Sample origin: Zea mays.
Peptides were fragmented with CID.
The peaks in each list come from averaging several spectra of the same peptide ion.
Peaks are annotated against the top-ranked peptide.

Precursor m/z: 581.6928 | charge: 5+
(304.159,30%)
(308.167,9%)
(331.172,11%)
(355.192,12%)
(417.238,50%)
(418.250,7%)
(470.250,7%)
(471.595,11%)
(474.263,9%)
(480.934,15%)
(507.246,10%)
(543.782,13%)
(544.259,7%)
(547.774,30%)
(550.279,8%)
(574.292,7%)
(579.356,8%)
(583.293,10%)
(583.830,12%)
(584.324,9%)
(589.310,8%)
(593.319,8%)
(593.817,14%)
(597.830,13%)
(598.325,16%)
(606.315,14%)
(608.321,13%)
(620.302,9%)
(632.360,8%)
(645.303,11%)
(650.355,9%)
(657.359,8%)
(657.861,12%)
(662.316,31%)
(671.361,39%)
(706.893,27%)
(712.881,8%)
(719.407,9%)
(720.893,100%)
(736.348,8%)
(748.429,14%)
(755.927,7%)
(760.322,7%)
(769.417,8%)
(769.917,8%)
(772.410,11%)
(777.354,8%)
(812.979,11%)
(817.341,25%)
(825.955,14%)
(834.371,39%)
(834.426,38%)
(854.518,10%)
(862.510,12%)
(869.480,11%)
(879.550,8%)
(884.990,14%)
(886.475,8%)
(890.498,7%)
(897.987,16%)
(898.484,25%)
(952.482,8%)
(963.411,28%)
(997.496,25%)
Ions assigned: 304.159: y2 | 417.238: y3 | 480.934: b12(3+) | 589.310: b10-NH3(2+) | 597.830: b10(2+) | 598.325: b10(2+)+i | 645.303: y5-NH3 | 662.316: y5 | 671.361: b11(2+) | 720.893: b12(2+) | 760.322: y6-NH3 | 769.417: b13(2+) | 769.917: b13(2+)+i | 777.354: y6 | 817.341: y7-NH3 | 825.955: b14(2+) | 834.371: y7 | 869.480: b15(2+) | 897.987: b16(2+) | 898.484: b16(2+)+i | 963.411: y8
Suggested sequence: K[Acetyl]VGYNPDKIHFVPISGFEGDNMIER
Assignment confidence: leaning
Alternative assignments: KVGYNPDK[Acetyl]IHFVPISGFEGDNMIER (doubtful); [Acetyl]-KVGYNPDKIHFVPISGFEGDNMIER (doubtful)
Localization is not certain.
Source protein: Elongation factor 1-alpha (EF1A, Q41803) | Organism: Zea mays